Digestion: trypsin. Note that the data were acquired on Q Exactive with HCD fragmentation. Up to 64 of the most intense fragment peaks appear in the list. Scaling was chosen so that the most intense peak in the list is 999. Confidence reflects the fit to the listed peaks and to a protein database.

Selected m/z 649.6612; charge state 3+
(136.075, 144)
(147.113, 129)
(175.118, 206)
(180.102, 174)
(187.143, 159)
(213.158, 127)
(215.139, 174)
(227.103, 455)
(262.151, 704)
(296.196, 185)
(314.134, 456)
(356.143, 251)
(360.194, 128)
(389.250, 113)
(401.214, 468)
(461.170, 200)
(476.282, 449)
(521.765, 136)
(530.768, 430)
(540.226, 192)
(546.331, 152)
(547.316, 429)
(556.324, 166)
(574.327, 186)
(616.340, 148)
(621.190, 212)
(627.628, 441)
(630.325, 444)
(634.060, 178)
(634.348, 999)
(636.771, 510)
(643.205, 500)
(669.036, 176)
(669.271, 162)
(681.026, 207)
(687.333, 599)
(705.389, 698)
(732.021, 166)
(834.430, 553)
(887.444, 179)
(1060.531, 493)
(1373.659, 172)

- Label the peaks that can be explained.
    147.113 y1
  187.143 a2
  213.158 VL internal
  215.139 b2
  227.103 PE internal
  296.196 b3-H2O
  314.134 PTD internal
  356.143 PEE internal
  360.194 VLM[Oxidation] internal
  389.250 y2
  401.214 ASK[GG] internal
  461.170 M[Oxidation]PTD internal
  476.282 y3
  521.765 y9-H2O²⁺
  530.768 y9²⁺
  540.226 PTDPE internal
  546.331 a5
  547.316 y4
  556.324 b5-H2O
  574.327 b5
  616.340 y5-H2O
  634.348 y5
  669.271 PTDPEE internal
  687.333 y12²⁺
  705.389 y6
  834.430 y7
  887.444 b8
  1060.531 y9
  1373.659 y12

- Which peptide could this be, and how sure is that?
  LTVLM[Oxidation]PTDPEEASASK[GG]K
Confidence: 99%

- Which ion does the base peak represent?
  The annotation at m/z 634.348 is y5, which stands for the last 5 residues (SASKK), charge 1+.

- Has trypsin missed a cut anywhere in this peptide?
  Zero missed sites.

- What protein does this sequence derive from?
  Protein mono-ADP-ribosyltransferase PARP14 (Parp14, Q2EMV9), residues 85 to 101.